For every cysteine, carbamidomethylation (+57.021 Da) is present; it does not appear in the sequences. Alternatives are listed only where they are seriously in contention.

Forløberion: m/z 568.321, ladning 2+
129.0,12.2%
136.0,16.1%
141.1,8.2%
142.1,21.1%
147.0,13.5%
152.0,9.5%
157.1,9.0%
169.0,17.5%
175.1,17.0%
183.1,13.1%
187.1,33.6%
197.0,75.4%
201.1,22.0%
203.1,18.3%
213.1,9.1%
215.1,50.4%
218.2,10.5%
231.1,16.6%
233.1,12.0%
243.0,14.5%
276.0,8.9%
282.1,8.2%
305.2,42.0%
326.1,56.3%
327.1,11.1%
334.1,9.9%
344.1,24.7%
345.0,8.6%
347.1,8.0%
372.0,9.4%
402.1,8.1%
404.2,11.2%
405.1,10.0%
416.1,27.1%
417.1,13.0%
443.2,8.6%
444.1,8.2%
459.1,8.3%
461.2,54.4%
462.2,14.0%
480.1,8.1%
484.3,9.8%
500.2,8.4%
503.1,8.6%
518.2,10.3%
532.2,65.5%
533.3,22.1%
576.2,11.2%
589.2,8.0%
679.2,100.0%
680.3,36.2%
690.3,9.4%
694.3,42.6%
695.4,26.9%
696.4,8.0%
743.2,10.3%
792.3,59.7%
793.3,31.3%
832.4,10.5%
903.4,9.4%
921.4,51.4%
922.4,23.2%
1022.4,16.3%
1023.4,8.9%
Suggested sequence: LTEIFAGVSAK 99%
Mods: none
Monoisotopic mass: 1134.6285 Da
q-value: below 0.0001
Protein match: Methionine synthase (Tery_2492, Q111X5)
Residues: 639-649
Assigned peaks:
- 147.0: y1+ +K
- 218.2: y2+ +A
- 305.2: y3+ +S
- 404.2: y4+ +V
- 461.2: y5+ +G
- 231.1: y5++
- 532.2: y6+ +A
- 679.2: y7+ +F
- 792.3: y8+ +I
- 921.4: y9+ +E
- 1022.4: y10+ +T
- 215.1: b2+ +LT
- 344.1: b3+ +E
- 129.0: y1-H2O+
- 443.2: y5-H2O+
- 903.4: y9-H2O+
- 197.0: b2-H2O+
- 326.1: b3-H2O+
- 187.1: a2+
- 576.2: a5+
- 462.2: y5+ isotope
- 533.3: y6+ isotope
- 680.3: y7+ isotope
- 793.3: y8+ isotope
- 922.4: y9+ isotope
- 1023.4: y10+ isotope

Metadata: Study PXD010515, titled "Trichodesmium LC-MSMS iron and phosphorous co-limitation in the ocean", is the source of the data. The material is from Trichodesmium erythraeum IMS101. For digestion, trypsin was used. Source instrument: Orbitrap Fusion. Fragment masses are of low resolution, good to about 0.5 m/z.